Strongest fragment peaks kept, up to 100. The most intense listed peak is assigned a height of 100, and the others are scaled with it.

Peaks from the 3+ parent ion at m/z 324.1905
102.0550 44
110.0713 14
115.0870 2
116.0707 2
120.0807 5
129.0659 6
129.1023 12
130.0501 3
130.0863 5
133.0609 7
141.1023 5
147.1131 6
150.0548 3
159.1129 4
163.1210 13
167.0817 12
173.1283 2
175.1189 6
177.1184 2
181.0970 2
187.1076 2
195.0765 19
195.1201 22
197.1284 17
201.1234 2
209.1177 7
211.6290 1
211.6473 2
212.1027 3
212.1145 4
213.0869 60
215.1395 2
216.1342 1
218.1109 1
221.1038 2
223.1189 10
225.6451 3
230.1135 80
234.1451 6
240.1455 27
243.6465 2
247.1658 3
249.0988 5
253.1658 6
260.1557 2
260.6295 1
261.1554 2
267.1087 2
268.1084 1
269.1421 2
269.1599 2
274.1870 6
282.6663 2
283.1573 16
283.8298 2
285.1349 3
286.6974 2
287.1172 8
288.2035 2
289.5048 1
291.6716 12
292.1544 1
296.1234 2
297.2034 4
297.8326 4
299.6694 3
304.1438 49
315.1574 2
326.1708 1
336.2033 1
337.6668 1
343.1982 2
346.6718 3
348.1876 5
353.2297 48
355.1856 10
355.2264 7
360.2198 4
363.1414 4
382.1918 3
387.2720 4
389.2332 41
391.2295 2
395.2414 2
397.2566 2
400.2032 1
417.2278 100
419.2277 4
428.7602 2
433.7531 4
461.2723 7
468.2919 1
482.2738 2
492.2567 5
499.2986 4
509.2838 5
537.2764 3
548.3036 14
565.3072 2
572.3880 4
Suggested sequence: NFHK(+57.02)LVR
Match probability: 40%
Could also be: something else [60%]
Measured neutral mass: 969.550 Da
Peak annotations:
y1 +R 175.1189
y2 +V 274.1870
y3 +L 387.2720
y4 +K(+57.02) 572.3880
y4^2+ 286.6974
y5^2+ +H 355.2264
y6^2+ +F 428.7602
immonium H 110.0713
immonium F 120.0807

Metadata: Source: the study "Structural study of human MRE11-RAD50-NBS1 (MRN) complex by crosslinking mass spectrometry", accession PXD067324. Organism(s): Homo sapiens. Recorded for this sample: material: purified recombinant MRN complex with ATM and DNA; strain: Expi293F (expression host); treatment: BS3 crosslinking with 80 bp dsDNA, ATP and ATM; extract: in-gel trypsin digest. The sample was digested using trypsin. The data come from Orbitrap Exploris 480. These are deconvoluted peaks, so an ion of higher charge, the precursor included, can appear at its 1+ m/z.